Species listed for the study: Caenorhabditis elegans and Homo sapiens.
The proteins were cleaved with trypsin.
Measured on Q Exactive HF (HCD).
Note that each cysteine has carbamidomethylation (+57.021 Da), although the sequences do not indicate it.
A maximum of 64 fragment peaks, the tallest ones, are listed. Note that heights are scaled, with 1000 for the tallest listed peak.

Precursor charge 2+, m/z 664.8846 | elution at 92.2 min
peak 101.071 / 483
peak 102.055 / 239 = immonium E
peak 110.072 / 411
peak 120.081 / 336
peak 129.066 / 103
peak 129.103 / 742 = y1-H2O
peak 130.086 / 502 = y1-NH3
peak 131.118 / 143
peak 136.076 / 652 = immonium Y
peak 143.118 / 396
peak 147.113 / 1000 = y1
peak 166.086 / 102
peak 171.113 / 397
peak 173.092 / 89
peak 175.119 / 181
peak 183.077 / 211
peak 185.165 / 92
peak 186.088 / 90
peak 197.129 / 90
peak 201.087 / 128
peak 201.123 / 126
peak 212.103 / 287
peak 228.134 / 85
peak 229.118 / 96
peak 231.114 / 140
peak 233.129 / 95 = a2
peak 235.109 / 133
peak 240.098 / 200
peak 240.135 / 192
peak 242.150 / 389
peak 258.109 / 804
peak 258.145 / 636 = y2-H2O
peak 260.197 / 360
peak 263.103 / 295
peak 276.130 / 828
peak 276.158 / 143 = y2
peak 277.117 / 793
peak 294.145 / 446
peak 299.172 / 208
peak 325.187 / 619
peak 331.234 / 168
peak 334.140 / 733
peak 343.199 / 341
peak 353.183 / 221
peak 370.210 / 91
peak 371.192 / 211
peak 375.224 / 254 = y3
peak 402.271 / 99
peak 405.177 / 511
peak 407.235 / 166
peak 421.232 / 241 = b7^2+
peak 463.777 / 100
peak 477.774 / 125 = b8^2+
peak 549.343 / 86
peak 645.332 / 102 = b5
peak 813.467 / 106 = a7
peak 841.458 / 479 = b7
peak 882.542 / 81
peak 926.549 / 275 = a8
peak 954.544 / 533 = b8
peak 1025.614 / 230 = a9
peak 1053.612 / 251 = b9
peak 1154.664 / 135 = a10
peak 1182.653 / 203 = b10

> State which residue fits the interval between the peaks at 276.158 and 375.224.
Gap: 99.066 | Match: valine (V) | Residue mass: 99.068

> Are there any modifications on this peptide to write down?
No modification to report.

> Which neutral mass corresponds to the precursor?
By the relation M = (m/z − 1.00728) × 2, M is 1327.755 Da.

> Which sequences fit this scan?
YPDRIPVIVEK
Conf.: 98%